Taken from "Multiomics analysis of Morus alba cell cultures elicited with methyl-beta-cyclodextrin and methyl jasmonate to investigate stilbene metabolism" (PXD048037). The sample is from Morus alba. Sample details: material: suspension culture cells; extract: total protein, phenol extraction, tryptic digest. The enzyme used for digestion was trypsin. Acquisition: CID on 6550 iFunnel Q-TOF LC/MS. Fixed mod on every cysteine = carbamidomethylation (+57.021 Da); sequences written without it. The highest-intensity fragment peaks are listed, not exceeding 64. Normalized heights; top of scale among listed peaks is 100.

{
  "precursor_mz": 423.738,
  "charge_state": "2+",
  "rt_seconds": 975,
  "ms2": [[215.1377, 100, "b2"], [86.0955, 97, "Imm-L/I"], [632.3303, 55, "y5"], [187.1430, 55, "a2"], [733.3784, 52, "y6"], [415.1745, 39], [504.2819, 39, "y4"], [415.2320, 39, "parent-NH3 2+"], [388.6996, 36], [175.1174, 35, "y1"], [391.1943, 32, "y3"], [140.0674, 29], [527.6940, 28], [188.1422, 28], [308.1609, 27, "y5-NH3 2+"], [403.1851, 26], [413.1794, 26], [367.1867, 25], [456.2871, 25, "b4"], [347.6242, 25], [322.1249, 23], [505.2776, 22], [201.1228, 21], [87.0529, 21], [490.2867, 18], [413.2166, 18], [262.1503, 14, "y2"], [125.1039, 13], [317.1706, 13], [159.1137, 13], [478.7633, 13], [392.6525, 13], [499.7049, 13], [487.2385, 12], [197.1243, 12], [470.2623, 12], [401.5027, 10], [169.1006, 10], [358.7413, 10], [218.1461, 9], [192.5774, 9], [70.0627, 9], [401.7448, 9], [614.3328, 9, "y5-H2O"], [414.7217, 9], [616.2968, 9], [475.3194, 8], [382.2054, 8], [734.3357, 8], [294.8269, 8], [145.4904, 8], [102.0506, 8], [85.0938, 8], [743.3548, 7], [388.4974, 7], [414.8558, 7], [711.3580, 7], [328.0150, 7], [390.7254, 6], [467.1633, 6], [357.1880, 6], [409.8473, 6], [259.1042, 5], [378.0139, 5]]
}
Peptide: LTQLESR (secure, 99%)
Modified residues: none | Calculated mass: 845.4607 Da | Matched intensity: 45% | Order not shown by the fragments: none